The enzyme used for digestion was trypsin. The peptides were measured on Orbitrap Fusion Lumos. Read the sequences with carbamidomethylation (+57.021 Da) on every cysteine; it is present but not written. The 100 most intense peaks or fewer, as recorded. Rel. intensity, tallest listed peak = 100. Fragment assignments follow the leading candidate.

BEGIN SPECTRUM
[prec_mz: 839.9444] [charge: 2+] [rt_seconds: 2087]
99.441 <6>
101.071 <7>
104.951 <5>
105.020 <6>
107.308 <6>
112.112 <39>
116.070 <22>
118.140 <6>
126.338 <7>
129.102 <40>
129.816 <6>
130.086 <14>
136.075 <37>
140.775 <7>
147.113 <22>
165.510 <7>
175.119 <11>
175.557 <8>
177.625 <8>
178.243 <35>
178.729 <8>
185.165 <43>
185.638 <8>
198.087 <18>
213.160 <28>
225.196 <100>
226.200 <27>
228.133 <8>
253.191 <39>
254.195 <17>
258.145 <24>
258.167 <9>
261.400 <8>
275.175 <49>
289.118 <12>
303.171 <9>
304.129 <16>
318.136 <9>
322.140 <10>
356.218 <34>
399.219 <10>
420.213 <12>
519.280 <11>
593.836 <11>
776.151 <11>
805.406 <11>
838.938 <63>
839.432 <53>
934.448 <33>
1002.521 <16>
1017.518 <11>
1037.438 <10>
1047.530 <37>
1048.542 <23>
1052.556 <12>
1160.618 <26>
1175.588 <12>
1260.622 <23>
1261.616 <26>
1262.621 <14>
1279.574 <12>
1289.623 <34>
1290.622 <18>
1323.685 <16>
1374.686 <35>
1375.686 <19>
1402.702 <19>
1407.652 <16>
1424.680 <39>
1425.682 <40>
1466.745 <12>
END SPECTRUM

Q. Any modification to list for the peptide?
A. Modified: yes (methylation on E3).

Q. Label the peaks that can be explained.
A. 147.113 -> y1 +K; 805.406 -> y7; 934.448 -> y8 +E; 1047.530 -> y9 +L; 1160.618 -> y10 +L; 1323.685 -> y11 +Y; 1466.745 -> y12 +E[Methyl]; 213.160 -> b2 +VI; 356.218 -> b3 +E[Methyl]; 519.280 -> b4 +Y; 129.102 -> y1-H2O; 130.086 -> y1-NH3; 185.165 -> a2; 420.213 -> int IE[Methyl]Y; 136.075 -> immonium Y; 1048.542 -> y9 isotope

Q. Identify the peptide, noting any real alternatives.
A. VIE[Methyl]YLLEDENKTAK (90%)

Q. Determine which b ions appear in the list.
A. b2, b3 and b4.